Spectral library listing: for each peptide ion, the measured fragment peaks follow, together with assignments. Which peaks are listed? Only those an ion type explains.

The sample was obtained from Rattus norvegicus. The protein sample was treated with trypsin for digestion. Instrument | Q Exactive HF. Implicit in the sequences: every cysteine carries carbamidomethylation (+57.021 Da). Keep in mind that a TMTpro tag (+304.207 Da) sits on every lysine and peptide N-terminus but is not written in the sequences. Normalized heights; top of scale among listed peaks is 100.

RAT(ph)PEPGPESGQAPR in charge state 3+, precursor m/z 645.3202
• 227.102 → 4 (internal PE)
• 231.161 → 5 (b(1)++)
• 255.145 → 7 (y(2)-NH3)
• 272.171 → 4 (y(2))
• 504.357 → 6 (a(2))
• 615.321 → 12 (y(6))
• 615.388 → 100 (b(3)-H3PO4)
• 713.365 → 9 (b(3))
• 841.414 → 5 (y(8))
• 841.483 → 14 (b(5)-H3PO4)
• 898.436 → 12 (y(9))
• 911.462 → 9 (a(5))
• 939.460 → 13 (b(5))
• 978.461 → 4 (y(10)-NH3)
• 995.489 → 76 (y(10))
• 1106.521 → 4 (y(11)-H2O)
• 1203.569 → 4 (y(12)-H2O)
• 1221.584 → 51 (y(12))
• 1365.707 → 3 (b(11)-H3PO4)
• 1493.765 → 4 (b(12)-H3PO4)
• 1933.941 → 13 (prec)
Estimated probability: 99%

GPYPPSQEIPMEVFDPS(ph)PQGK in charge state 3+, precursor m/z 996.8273
• 201.105 → 8 (internal PM-CO)
• 229.100 → 11 (internal PM)
• 265.058 → 5 (internal PS(ph))
• 358.142 → 27 (internal PME)
• 362.236 → 8 (b(1))
• 410.203 → 7 (internal PPSQ)
• 451.319 → 12 (y(1))
• 457.211 → 10 (internal PMEV)
• 508.341 → 34 (y(2))
• 539.245 → 31 (internal PPSQE)
• 594.356 → 18 (a(3))
• 619.372 → 6 (y(3)-NH3)
• 622.351 → 100 (b(3))
• 636.399 → 14 (y(3))
• 652.330 → 15 (internal PPSQEI)
• 719.306 → 15 (internal PMEVFD)
• 719.403 → 10 (b(4))
• 733.452 → 54 (y(4))
• 802.474 → 17 (y(5)-H3PO4)
• 899.525 → 69 (y(6)-H3PO4)
• 903.488 → 9 (b(6))
• 1014.552 → 6 (y(7)-H3PO4)
• 1031.544 → 9 (b(7))
• 1160.592 → 58 (b(8))
• 1245.679 → 7 (a(9))
• 1273.674 → 46 (b(9))
• 1617.825 → 9 (y(12)-H3PO4)
Estimated probability: 99%

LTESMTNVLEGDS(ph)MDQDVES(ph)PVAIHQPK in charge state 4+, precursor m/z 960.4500
• 110.071 → 20 (immonium H)
• 451.319 → 25 (y(1))
• 548.372 → 100 (y(2))
• 648.389 → 22 (b(3))
• 659.403 → 13 (y(3)-NH3)
• 676.430 → 13 (y(3))
• 717.410 → 15 (b(4)-H2O)
• 735.420 → 48 (b(4))
• 813.490 → 31 (y(4))
• 866.459 → 20 (b(5))
• 949.497 → 45 (b(6)-H2O)
• 967.507 → 34 (b(6))
• 997.612 → 13 (y(6))
• 1063.537 → 20 (b(7)-H2O)
• 1081.550 → 49 (b(7))
• 1180.618 → 63 (b(8))
• 1193.733 → 32 (y(8))
• 1391.798 → 13 (y(10)-H3PO4)
• 1605.889 → 15 (y(12)-H3PO4)
• 1848.972 → 20 (y(14)-H3PO4)
Estimated probability: 99%